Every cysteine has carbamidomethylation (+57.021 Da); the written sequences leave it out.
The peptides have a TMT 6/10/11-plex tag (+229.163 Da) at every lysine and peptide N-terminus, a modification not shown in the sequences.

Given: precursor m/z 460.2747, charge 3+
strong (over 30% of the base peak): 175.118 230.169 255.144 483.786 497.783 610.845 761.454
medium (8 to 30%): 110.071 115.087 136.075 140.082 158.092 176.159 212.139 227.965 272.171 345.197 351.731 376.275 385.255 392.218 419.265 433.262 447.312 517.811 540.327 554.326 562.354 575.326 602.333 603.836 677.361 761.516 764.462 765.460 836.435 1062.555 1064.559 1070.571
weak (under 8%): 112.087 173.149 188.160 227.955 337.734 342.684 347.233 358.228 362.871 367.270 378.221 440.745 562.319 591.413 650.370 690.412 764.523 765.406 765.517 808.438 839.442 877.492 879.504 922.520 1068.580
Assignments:
ion	m/z
b4++	497.783
tag ion	230.169
y1	175.118
y2-NH3	255.144
b3++	433.262
y2	272.171
b1	345.197
y6++	517.811
y3	385.255
imm Y	136.075
b2++	351.731
b5++	554.326
y1-NH3	158.092
y5	677.361
imm R-NH3	112.087
KYE internal	650.370
Proposed peptide: DKYEIPR - 99%
Chemical formula: C57[13C]8H105N13[15N]2O17; Monoisotopic mass: 1377.8022 Da; Share of listed intensity explained: 42%; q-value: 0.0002; Organism: Drosophila melanogaster; Measured neutral mass: 1377.802 Da

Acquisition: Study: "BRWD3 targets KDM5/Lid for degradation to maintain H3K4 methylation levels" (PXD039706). The sample material stems from Drosophila melanogaster. Sample details: material: embryos; time: 18-24 h after egg laying; extract: anti-HA immunoprecipitation; mixed conditions: BRWD3-HA IP and Oregon-R control IP, 3 replicates each. Enzyme: trypsin. Instrument = Orbitrap Fusion; fragmentation = HCD.